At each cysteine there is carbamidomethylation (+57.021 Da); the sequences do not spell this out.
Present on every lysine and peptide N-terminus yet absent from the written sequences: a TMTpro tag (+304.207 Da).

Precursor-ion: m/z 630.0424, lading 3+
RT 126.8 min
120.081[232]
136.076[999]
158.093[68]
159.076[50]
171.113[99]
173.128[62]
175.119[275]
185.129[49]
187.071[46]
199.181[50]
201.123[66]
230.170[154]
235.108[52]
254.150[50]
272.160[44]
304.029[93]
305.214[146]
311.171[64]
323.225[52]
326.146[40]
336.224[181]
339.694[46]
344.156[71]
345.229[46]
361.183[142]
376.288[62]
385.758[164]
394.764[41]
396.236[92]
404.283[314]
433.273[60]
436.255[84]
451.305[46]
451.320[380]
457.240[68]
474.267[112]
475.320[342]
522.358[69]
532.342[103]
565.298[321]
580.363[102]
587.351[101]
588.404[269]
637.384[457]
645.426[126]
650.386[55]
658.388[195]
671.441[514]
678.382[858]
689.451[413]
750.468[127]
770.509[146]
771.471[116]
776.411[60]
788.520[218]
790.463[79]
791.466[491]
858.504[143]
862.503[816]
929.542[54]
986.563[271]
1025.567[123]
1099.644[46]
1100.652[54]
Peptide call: MELLAYLLGEK (secure, 99%)
PTMs: only the fixed ones
Molecular formula: C75[13C]14H148N14[15N]4O23S
Theoretical neutral mass: 1887.1037 Da
Intensity explained: 47%
Backbone bonds with an ion: 10 of 10
Species: Rattus norvegicus
Precursor neutral mass: 1887.105 Da
Order not fixed by the main ion series: none
What each peak is:
imm. Y	136.08
int. GE-28	159.08
int. LG	171.11
int. LA	185.13
int. GE	187.07
int. AY	235.11
cleaved tag	305.21
b1	436.26
y1	451.32
b2	565.30
y2	580.36
y3	637.38
a3	650.39
b3	678.38
y4	750.47
b4	791.47
b5	862.50
b6	1025.57

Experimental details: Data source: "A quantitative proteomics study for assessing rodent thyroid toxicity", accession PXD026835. Sample from Rattus norvegicus. Sample conditions: strain: Wistar (RjHan:WI), male; material: liver; fraction: 1. Enzyme: trypsin. MS instrument: Q Exactive HF | fragmentation: HCD.